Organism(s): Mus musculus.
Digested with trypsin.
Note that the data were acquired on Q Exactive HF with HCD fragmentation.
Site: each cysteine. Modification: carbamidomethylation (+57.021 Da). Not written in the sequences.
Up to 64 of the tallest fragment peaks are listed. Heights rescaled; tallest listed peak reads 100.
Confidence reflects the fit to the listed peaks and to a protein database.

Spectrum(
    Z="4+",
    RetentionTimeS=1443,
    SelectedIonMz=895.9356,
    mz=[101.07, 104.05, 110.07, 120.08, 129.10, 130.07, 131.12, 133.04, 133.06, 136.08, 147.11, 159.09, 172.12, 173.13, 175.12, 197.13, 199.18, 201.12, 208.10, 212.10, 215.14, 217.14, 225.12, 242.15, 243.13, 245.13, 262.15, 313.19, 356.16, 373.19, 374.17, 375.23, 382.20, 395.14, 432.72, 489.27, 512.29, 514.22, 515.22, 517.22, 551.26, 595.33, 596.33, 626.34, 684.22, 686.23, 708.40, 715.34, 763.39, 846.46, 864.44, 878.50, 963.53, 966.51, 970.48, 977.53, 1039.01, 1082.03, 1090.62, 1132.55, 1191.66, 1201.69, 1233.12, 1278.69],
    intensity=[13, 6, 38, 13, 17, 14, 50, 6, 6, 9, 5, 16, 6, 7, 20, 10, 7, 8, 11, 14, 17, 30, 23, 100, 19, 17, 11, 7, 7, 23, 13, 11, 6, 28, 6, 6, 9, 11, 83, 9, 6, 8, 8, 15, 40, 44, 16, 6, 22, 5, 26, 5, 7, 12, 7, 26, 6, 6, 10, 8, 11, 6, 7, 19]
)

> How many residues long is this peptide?
Peptide length = 30 residues.

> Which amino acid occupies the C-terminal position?
Arginine, R.

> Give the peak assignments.
175.12 y1 | 375.23 y3 | 512.29 y4 | 626.34 y5 | 763.39 y6 | 382.20 y6 2+ | 864.44 y7 | 432.72 y7 2+ | 977.53 y8 | 489.27 y8 2+ | 1090.62 y9 | 1191.66 y10 | 596.33 y10 2+ | 1278.69 y11 | 1082.03 y18 2+ | 1132.55 y19 2+ | 242.15 b2 | 373.19 b3 | 225.12 b2-NH3 | 356.16 b3-NH3 | 173.13 internal SL-CO | 197.13 internal LT-H2O | 201.12 internal SL | 215.14 internal LT | 217.14 internal ML-CO | 243.13 internal LE | 245.13 internal ML | 101.07 immonium Q | 104.05 immonium M | 110.07 immonium H | 133.04 immonium C(cam) | 159.09 immonium W

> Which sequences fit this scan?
{"LQMLELDNCSLTSHSCWNLSTILTHNHSLR": "99%"}